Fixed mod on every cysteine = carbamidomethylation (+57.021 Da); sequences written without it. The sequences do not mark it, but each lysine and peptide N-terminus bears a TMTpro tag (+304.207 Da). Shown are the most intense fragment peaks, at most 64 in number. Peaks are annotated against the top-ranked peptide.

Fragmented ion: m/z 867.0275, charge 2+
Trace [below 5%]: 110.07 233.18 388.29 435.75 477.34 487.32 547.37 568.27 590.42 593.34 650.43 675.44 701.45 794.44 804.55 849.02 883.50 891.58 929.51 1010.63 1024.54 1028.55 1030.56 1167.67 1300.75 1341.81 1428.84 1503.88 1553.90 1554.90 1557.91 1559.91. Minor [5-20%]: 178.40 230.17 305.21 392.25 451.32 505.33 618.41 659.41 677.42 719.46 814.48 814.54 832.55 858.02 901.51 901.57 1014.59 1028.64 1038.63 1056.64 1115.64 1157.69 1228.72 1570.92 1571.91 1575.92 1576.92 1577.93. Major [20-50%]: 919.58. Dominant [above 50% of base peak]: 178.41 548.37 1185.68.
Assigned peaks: 451.32 y1 +K | 548.37 y2 +P | 677.42 y3 +E | 814.48 y4 +H | 901.51 y5 +S | 1014.59 y6 +L | 1115.64 y7 +T | 1228.72 y8 +L | 1341.81 y9 +I | 392.25 b1 +S | 505.33 b2 +I | 618.41 b3 +L | 719.46 b4 +T | 832.55 b5 +L | 919.58 b6 +S | 1056.64 b7 +H | 1185.68 b8 +E | 593.34 b8++ | 659.41 y3-H2O | 883.50 y5-H2O | 487.32 b2-H2O | 701.45 b4-H2O | 814.54 b5-H2O | 901.57 b6-H2O | 1038.63 b7-H2O | 1167.67 b8-H2O | 477.34 a2 | 590.42 a3 | 804.55 a5 | 891.58 a6 | 1028.64 a7 | 1157.69 a8 | 858.02 p-H2O++ | 110.07 imm(H) | 305.21 cleaved tag
Top candidate: SILTLSHEPK
Probability correct: 99%
Formula: C66[13C]14H135N15[15N]4O22
Calculated monoisotopic mass: 1732.0380 Da
Share of listed intensity explained: 71%
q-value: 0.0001
Source protein: E3 ubiquitin-protein ligase HUWE1 (HUWE1, Q7Z6Z7)
Position in protein: 830-839
Organism: Homo sapiens
Measured neutral mass: 1732.040 Da
Stretches of unproven order: none

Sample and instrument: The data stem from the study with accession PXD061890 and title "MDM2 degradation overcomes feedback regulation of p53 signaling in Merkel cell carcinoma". The sample was sourced from Homo sapiens. Digested with trypsin. Acquisition: HCD on Orbitrap Fusion Lumos.